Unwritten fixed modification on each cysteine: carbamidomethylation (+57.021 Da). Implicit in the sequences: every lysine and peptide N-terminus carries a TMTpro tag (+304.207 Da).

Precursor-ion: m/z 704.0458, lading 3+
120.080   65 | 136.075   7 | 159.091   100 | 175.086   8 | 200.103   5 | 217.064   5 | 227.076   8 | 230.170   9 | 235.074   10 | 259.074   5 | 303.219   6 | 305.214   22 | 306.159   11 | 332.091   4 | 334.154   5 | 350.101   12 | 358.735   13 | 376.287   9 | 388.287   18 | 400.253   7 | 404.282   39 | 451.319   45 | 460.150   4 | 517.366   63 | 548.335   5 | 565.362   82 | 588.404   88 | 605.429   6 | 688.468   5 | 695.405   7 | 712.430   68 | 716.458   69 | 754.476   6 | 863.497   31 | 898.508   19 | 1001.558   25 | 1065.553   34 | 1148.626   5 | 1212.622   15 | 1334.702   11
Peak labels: y1 +K 451.32, y2 +N 565.36, y3 +F 712.43, y4 +W 898.51, b1 +V 404.28, b2 +L 517.37, b3 +A 588.40, b4 +Q 716.46, b5 +M[+15.9949] 863.50, b7 +SD 1065.55, b8 +F 1212.62, y2-NH3 548.34, y3-NH3 695.41, b7-CH4SO 1001.56, b8-CH4SO 1148.63, b9-CH4SO 1334.70, a1 376.29, a4 688.47, int. AQ 200.10, int. M[+15.9949]S-H2O 217.06, int. M[+15.9949]S 235.07, int. FW-CO 306.16, int. M[+15.9949]SD-H2O 332.09, int. FW 334.15, int. M[+15.9949]SD 350.10, imm. F 120.08, imm. W 159.09, intact tag 305.21
First choice: VLAQM[+15.9949]SDFWFNK (firm)
Chemical formula: C86[13C]14H150N18[15N]4O25S; Calculated mass: 2109.1214 Da; Matched intensity: 90%; Measured neutral mass: 2109.116 Da; Order not shown by the fragments: S6-D7

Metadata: The sample was digested using trypsin. MS/MS acquired on Orbitrap Exploris 480. Note that fragments of known charge are reported as if singly charged.